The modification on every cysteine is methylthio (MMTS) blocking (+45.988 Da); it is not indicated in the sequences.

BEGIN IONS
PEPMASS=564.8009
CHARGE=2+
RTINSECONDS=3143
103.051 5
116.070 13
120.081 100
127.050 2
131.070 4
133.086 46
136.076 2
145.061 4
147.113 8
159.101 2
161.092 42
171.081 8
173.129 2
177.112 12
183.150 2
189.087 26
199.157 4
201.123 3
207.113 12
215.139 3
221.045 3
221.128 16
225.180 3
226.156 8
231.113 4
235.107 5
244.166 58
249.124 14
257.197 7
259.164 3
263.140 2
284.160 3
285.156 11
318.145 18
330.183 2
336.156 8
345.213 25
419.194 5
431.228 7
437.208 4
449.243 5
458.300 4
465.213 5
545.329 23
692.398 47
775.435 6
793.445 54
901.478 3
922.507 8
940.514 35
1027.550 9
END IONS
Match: TSFTFSITPK (0.99)
Calculated mass: 1127.5863 Da
Precursor error: +0.9 ppm
Intensity explained: 78%
Bond coverage: 9 of 9
From protein: Lectin-like protein At1g53070 (At1g53070, Q9LNN2)
Assigned peaks: [(120.081, "F immonium"), (147.113, "y(1)"), (161.092, "a(2)"), (173.129, "int SI-CO"), (189.087, "b(2)"), (201.123, "int SI"), (207.113, "int SF-CO"), (215.139, "int IT"), (221.128, "int FT-CO"), (226.156, "y(2)-H2O"), (231.113, "int FT-H2O"), (235.107, "int SF"), (244.166, "y(2)"), (249.124, "int FT"), (318.145, "b(3)-H2O"), (336.156, "b(3)"), (345.213, "y(3)"), (419.194, "b(4)-H2O"), (437.208, "b(4)"), (458.300, "y(4)"), (545.329, "y(5)"), (692.398, "y(6)"), (775.435, "y(7)-H2O"), (793.445, "y(7)"), (922.507, "y(8)-H2O"), (940.514, "y(8)"), (1027.550, "y(9)")]

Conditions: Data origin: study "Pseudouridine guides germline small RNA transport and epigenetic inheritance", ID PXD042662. Sample from Arabidopsis thaliana. Protease: trypsin. Recorded on Orbitrap Exploris 480.